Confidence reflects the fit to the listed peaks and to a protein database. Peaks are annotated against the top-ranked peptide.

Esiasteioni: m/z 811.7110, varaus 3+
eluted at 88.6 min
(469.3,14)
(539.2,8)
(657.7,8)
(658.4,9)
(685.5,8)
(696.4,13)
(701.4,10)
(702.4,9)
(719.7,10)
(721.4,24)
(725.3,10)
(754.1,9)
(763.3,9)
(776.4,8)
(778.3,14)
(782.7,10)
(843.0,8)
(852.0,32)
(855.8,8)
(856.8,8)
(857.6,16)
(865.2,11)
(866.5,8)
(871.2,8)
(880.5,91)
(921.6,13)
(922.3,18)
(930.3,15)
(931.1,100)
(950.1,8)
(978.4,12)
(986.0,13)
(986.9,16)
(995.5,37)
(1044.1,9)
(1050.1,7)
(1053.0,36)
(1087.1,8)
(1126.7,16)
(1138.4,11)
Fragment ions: 469.3 y4 | 1126.7 y10 | 1053.0 y20^2 | 1138.4 y22^2 +GN | 776.4 b16^2 | 1087.1 b22^2 | 725.3 b22^3 | 921.6 y18-H2O^2
Interpretation: ASGNDETGN[+0.9840]GSQTSPFKTAIHALE, possible, 60% or ASGN[+0.9840]DETGNGSQTSPFKTAIHALE, unlikely, 5%
Neutral mass: 2432.111 Da

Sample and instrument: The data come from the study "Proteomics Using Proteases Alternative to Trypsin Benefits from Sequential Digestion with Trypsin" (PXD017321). Taxonomy: Schizosaccharomyces pombe OY26. Conditions of this sample: strain: oy26; material: whole cell lysate; extract: in-gel digest with GluC. Enzymatic digestion was performed using Glu-C. Peptides were fragmented with CID and the spectra were recorded on LTQ Orbitrap Elite. The fragment scans are low resolution (about ±0.5 m/z).